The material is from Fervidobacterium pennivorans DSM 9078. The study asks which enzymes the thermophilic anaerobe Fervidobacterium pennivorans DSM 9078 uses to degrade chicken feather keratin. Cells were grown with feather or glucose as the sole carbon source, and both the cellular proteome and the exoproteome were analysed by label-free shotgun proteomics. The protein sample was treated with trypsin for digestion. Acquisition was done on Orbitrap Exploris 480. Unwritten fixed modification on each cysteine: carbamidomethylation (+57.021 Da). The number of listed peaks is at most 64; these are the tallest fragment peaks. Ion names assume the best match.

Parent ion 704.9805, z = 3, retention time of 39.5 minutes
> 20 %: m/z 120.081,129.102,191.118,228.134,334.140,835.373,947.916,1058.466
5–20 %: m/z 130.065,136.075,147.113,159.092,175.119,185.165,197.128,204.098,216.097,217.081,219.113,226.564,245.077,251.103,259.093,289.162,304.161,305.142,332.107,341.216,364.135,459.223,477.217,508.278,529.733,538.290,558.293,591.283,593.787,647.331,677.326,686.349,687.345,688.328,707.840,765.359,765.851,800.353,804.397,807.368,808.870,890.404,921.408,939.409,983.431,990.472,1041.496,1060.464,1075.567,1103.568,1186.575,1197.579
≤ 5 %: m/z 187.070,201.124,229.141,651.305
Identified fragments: [(120.081, "imm(F)"), (136.075, "imm(Y)"), (175.119, "y1"), (187.070, "internal AD"), (191.118, "a2"), (219.113, "b2"), (251.103, "internal YS"), (259.093, "internal EE"), (304.161, "y2"), (334.140, "b3"), (529.733, "y8 2+"), (593.787, "y9 2+"), (647.331, "y5"), (651.305, "y10 2+"), (707.840, "y11 2+"), (765.359, "y12 2+"), (800.353, "y13-NH3 2+"), (807.368, "y6"), (808.870, "y13 2+"), (890.404, "y14 2+"), (921.408, "y7"), (939.409, "y15-NH3 2+"), (947.916, "y15 2+"), (983.431, "y16 2+"), (1058.466, "y8"), (1186.575, "y9")]
Possible sequences:
1) FADYSDLDKHNCTIEER, 0.99
Mods: only the fixed ones; Elemental formula: C89H133N25O33S; Monoisotopic mass: 2111.9218 Da; Mass error: -1.0 ppm; Explained intensity: 55%; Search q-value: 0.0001; Order not fixed by the main ion series: T13-E15